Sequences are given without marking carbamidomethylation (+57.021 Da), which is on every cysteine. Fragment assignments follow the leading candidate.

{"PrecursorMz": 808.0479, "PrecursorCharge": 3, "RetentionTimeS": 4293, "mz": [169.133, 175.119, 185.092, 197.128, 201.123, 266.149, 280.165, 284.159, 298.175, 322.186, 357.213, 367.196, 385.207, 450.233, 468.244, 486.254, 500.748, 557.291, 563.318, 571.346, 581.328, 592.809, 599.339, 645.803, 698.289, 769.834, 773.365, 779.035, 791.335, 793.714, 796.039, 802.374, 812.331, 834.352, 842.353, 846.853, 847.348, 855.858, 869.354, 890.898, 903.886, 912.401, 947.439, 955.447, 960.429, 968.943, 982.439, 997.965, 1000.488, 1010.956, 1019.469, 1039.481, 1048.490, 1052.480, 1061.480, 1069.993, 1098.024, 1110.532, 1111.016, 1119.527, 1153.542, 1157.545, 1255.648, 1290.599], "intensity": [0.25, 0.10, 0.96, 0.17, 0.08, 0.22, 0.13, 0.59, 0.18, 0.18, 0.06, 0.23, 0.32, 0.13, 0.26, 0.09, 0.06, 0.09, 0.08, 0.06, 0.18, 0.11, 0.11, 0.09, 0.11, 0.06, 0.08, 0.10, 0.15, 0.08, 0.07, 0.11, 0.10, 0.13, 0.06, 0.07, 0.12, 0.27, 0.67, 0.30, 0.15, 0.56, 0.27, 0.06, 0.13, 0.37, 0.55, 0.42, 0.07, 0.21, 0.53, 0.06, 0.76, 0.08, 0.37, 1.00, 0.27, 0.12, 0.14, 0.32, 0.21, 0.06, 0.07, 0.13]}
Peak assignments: int PV-CO at 169.13, y_1 at 175.12, b_2 at 185.09, int PV at 197.13, int VT at 201.12, b_3-H2O at 266.15, int PVT-H2O at 280.17, b_3 at 284.16, int PVT at 298.18, y_2 at 322.19, a_4 at 357.21, b_4-H2O at 367.20, b_4 at 385.21, b_5-H2O at 468.24, b_5 at 486.25, a_6 at 571.35, b_6-H2O at 581.33, b_6 at 599.34, y_10++ at 645.80, y_5 at 698.29, y_19+++ at 779.04, y_12++ at 791.34, precursor-NH3+++ at 802.37, y_6 at 812.33, y_13-H2O++ at 846.85, y_13-NH3++ at 847.35, y_13++ at 855.86, y_7 at 869.35, y_14-NH3++ at 903.89, y_14++ at 912.40, y_15-NH3++ at 960.43, y_15++ at 968.94, y_8 at 982.44, y_16-NH3++ at 1010.96, y_16++ at 1019.47, y_17-NH3++ at 1061.48, y_17++ at 1069.99, y_18-NH3++ at 1111.02, y_18++ at 1119.53, y_9 at 1153.54, y_10 at 1290.60
Putative peptide: SPVTTLLECMHK[+43.0058]LGNSCEFR
Match probability: 0.85
Mods: carbamylation on K12 | Explained intensity: 75% | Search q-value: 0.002 | Source protein: Double-stranded RNA-specific adenosine deaminase (ADAR, P55265)

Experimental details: Species: Homo sapiens. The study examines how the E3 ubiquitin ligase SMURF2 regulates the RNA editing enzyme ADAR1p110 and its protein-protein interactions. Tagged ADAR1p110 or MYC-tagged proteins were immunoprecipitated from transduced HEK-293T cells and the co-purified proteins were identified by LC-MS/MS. Recorded for this sample: strain: HEK-293T; material: cells. The sample was digested using trypsin. Peptides were fragmented with HCD and the spectra were recorded on Q Exactive.